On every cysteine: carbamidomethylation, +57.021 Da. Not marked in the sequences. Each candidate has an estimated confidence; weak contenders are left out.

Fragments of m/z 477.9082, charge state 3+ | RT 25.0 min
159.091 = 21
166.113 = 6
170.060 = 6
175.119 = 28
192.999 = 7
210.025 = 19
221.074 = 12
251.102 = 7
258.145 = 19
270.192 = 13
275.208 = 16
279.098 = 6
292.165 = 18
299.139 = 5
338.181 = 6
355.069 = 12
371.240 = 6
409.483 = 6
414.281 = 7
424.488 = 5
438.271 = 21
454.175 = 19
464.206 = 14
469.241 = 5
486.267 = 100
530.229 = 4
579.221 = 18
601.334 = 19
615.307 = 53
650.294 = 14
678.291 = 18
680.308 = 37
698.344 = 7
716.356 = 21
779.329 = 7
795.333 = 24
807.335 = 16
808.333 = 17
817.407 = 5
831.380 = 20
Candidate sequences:
* [Formyl]-KITDETDYYKK: 55%
* K[Formyl]ITDETDYYKK: 25%
Annotated peaks (first sequence):
275.208 y2
438.271 y3
601.334 y4
615.307 b5
698.344 b6-18
716.356 b6
817.407 y6
831.380 b7

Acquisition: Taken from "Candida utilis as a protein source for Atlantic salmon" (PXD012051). Sample organism: Salmo salar. Experimental condition: material: blood plasma. Peptides were produced with trypsin as the protease. Spectrometer: Q Exactive.